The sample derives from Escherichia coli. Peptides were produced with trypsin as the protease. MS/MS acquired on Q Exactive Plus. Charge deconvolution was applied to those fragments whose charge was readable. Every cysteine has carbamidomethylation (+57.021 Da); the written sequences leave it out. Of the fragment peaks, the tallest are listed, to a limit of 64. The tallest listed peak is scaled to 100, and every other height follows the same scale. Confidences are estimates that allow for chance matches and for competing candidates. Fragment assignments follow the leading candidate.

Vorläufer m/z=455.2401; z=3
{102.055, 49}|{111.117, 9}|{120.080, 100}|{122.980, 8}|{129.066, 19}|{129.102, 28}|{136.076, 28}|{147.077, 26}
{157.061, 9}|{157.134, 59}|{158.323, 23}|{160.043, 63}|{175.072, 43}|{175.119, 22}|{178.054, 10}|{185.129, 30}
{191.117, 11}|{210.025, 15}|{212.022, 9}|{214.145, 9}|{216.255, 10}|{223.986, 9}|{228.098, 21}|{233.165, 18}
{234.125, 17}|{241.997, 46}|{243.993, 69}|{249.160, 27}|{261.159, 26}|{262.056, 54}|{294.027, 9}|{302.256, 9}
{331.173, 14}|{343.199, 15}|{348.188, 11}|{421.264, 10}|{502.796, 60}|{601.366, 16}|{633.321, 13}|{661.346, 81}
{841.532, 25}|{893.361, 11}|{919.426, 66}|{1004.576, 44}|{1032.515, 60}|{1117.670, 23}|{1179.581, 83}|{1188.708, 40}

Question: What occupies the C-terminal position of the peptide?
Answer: Residue: arginine (R).

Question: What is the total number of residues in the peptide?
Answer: The peptide is 11 residues long.

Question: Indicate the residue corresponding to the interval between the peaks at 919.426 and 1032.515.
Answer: The spacing of 113.089 matches leucine or isoleucine (L/I), whose residue mass is 113.084.

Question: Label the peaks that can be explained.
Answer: 175.119: y1; 661.346: y5; 331.173: y5(2+); 919.426: y7; 1032.515: y8; 1179.581: y9; 185.129: b2; 157.134: a2; 102.055: immonium E; 120.080: immonium F

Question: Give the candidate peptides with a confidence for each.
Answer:
1. IAFLEEPCKTR, probability 99%

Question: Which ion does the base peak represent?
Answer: m/z: 120.080 | Ion: immonium F | Description: the immonium ion of phenylalanine

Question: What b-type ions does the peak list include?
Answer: b2.

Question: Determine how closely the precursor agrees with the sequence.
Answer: Computed m/z 455.2395, giving +1.4 ppm error.

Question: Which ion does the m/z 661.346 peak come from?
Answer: The ion observed at m/z 661.346 is y5. It represents the last 5 residues (PCKTR), charge 1+.